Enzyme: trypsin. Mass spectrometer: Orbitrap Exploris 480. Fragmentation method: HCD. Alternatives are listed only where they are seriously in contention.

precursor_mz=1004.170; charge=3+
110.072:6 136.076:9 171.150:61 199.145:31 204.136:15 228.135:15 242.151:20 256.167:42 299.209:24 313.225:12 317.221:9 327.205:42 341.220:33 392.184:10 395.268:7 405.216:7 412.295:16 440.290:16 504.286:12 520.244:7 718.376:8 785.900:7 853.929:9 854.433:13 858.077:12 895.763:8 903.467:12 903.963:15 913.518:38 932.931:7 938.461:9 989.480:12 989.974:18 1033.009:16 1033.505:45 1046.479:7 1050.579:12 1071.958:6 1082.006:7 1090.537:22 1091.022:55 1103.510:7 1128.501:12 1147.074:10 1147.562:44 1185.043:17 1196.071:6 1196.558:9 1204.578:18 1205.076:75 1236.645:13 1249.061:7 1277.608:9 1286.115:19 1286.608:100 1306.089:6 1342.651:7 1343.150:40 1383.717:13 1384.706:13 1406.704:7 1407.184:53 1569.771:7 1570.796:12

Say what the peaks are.
204.136 (y2 +GK); 317.221 (y3 +I); 913.518 (y9); 1050.579 (y10 +H); 1236.645 (y12 +GE); 1383.717 (y13 +F); 1569.771 (y14 +W); 853.929 (y15^2 +H); 903.467 (y16^2 +V); 989.480 (y18^2 +GD); 1033.009 (y19^2 +S); 1147.074 (y21^2 +ID); 1204.578 (y22^2 +D); 1286.115 (y23^2 +Y); 1342.651 (y24^2 +L); 199.145 (b2 +VV); 256.167 (b3 +G); 327.205 (b4 +A); 440.290 (b5 +L); 718.376 (b7 +YD); 1090.537 (b11); 299.209 (y3-18); 412.295 (y4-18); 1082.006 (y20-17^2); 1196.071 (y22-17^2); 1277.608 (y23-17^2); 171.150 (a2); 228.135 (int NL); 242.151 (int GAL); 341.220 (int NLI); 392.184 (int LYD); 405.216 (int GALY); 110.072 (immonium H); 136.076 (immonium Y); 854.433 (y15^2 M+1); 903.963 (y16^2 M+1); 989.974 (y18^2 M+1)

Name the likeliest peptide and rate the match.
VVGALYDIDSGDVHWFGEHPSNANLIGK
Assignment confidence: very high, 99%

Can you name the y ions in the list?
y2, y3, y9, y10, y12, y13, y14, y15, y16, y18, y19, y21, y22, y23 and y24.

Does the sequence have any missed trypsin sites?
No missed sites.

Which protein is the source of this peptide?
Carbonic anhydrase (C3Y92_10155, A0A4P6I1C1, Solidesulfovibrio carbinolicus), residues 210 to 237.